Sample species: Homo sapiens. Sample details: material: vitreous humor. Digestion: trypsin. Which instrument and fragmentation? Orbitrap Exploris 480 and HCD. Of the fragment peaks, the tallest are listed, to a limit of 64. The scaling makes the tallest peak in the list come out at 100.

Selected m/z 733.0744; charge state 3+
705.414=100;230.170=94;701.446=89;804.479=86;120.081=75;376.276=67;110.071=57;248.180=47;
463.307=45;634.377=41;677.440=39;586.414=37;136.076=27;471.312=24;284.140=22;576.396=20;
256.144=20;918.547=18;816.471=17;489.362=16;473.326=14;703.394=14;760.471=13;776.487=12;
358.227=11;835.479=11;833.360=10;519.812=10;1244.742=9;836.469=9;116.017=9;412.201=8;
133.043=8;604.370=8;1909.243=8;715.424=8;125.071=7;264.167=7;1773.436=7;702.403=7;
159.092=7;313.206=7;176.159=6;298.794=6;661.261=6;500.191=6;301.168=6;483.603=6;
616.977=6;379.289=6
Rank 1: (tmt)-QIYAVPWQGTM(ox)TLSK(tmt) [65%] / (tmt)-QIYAVPW(ox)QGTMTLSK(tmt) [20%] / (tmt)-QIYAVP(ox)WQGTMTLSK(tmt) [15%]
The peaks do not settle the modification site.
Marked peaks, taking the likeliest candidate:
136.08 → imm. Y
159.09 → imm. W
230.17 → cleaved tag
358.23 → b1
376.28 → y1
412.20 → int(PWQ)
463.31 → y2
471.31 → b2
576.40 → y3
634.38 → b3
677.44 → y4
705.41 → b4
776.49 → a5
804.48 → b5
918.55 → y7-CH4SO